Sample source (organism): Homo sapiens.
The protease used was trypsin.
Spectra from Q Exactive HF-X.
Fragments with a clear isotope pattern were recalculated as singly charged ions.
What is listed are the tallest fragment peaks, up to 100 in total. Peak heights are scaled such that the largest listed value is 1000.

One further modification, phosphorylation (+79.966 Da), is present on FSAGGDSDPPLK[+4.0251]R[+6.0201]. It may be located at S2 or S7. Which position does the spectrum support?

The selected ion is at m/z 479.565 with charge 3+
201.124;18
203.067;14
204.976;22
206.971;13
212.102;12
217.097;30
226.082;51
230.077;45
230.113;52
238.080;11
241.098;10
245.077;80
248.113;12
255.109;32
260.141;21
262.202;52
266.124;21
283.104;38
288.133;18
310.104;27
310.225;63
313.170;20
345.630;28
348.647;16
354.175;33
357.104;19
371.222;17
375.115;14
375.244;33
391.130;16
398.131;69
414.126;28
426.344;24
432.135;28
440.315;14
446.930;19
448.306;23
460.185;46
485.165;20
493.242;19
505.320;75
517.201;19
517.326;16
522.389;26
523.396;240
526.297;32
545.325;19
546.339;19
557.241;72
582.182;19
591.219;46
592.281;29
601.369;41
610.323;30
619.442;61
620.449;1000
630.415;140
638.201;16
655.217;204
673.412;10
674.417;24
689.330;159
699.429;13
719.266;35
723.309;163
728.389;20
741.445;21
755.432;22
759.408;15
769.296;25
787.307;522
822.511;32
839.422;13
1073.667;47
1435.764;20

y10^2+ at 526.297 and y7 at 822.511 can be matched with the modification on S2, but not with it on S7. Assigned site S2: FS[+79.9663]AGGDSDPPLK[+4.0251]R[+6.0201].

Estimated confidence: 0.99
What each peak is: b2-H3PO4 at 217.097, GGD internal at 230.077, y4^2+ at 262.202, b3-H3PO4 at 288.133, GDSD internal at 375.115, y3 at 426.344, PPLK[+4.0251] internal at 440.315, b6-H3PO4 at 517.201, y4 at 523.396, y10^2+ at 526.297, y5 at 620.449, b8-H3PO4 at 719.266, y7 at 822.511